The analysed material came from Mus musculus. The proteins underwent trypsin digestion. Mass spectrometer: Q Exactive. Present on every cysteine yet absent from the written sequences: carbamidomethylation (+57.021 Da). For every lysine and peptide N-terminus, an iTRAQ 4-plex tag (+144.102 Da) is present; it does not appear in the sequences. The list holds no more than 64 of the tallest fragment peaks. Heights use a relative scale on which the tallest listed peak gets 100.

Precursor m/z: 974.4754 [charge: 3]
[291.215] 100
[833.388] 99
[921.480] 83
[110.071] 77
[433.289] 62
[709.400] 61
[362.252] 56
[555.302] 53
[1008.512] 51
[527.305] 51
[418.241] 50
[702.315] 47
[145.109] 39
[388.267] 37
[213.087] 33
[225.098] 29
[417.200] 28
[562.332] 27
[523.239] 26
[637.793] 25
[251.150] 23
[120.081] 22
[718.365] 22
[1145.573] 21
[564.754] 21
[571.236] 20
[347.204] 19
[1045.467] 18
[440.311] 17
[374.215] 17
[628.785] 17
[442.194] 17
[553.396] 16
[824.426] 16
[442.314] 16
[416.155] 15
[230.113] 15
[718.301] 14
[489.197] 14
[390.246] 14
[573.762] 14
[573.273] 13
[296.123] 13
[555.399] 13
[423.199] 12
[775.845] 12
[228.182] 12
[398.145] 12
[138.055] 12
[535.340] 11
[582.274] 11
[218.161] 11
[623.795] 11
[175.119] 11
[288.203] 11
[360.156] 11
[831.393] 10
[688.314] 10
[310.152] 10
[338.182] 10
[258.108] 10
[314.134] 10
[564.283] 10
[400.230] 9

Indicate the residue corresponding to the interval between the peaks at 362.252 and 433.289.
The step is 71.037; alanine (A) has residue mass 71.037 and matches it.

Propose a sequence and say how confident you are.
TTAHYDPDTQEFILHSPDFEAAK, 99%

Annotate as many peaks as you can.
| m/z | ion |
|---|---|
| 110.07 | Imm-H |
| 120.08 | Imm-F |
| 145.11 | tag ion |
| 213.09 | internal-DP |
| 218.16 | a1 |
| 225.10 | internal-HS |
| 230.11 | internal-TQ |
| 251.15 | internal-LH |
| 258.11 | internal-QE |
| 291.22 | y1 |
| 296.12 | internal-PDT-H2O |
| 310.15 | internal-TAH |
| 314.13 | internal-PDT |
| 338.18 | internal-LHS |
| 347.20 | b2 |
| 360.16 | internal-PDF |
| 362.25 | y2 |
| 390.25 | a3 |
| 400.23 | b3-H2O |
| 416.16 | internal-HYD |
| 417.20 | b6²⁺ |
| 418.24 | b3 |
| 433.29 | y3 |
| 442.19 | internal-PDTQ |
| 489.20 | internal-PDFE |
| 523.24 | b8²⁺ |
| 527.31 | a4 |
| 555.30 | b4 |
| 562.33 | y4 |
| 564.28 | y9-H2O²⁺ |
| 564.75 | b9-H2O²⁺ |
| 571.24 | internal-PDTQE |
| 573.76 | b9²⁺ |
| 628.79 | b10-H2O²⁺ |
| 637.79 | b10²⁺ |
| 702.32 | b11²⁺ |
| 709.40 | y5 |
| 718.30 | internal-PDTQEF |
| 718.37 | b5 |
| 775.85 | b12²⁺ |
| 824.43 | y6 |
| 833.39 | b6 |
| 921.48 | y7 |
| 1008.51 | y8 |
| 1045.47 | b8 |
| 1145.57 | y9 |

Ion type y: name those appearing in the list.
y1, y2, y3, y4, y5, y6, y7, y8 and y9.

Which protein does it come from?
Peroxisomal acyl-coenzyme A oxidase 3 (Acox3, Q9EPL9), residues 172 to 194.

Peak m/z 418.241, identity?
The identity of the m/z 418.241 peak is b3: the first 3 residues (TTA), charge 1+.